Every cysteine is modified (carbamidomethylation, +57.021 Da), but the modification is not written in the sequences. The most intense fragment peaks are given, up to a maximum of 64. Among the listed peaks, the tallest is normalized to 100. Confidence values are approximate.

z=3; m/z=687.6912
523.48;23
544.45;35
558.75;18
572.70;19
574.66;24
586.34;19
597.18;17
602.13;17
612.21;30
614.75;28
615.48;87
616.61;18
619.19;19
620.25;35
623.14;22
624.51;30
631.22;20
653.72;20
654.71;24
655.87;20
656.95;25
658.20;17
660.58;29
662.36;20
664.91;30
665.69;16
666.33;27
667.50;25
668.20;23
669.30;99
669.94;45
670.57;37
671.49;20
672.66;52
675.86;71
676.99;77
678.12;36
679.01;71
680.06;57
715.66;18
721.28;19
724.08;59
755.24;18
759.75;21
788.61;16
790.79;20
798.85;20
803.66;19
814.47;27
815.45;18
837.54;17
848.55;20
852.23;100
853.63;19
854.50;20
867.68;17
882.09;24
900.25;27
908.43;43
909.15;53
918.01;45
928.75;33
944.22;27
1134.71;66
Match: LLTAGPSEDSYLQAANALAR
Conf.: good
Also possible: none close
Calculated monoisotopic mass: 2060.0538 Da
Annotation:
- y(5), 544.45
- y(6), 615.48
- y(6) iso1, 616.61
- b(12)++, 624.51
- b(14)++, 724.08
- y(14)++, 755.24
- b(15)++, 759.75
- y(15)++, 803.66
- y(8), 814.47
- y(8) iso1, 815.45
- b(17)++, 852.23
- y(17)++, 867.68
- b(18)++, 908.43
- y(18)++, 918.01
- b(19)++, 944.22
- b(11), 1134.71

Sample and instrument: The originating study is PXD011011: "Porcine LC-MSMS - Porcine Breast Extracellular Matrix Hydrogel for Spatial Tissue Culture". Taxonomy: Sus scrofa domesticus. Proteins were subjected to digestion with trypsin. The data come from LTQ Orbitrap Elite. Low-resolution MS/MS; allow 0.5 m/z on fragment masses.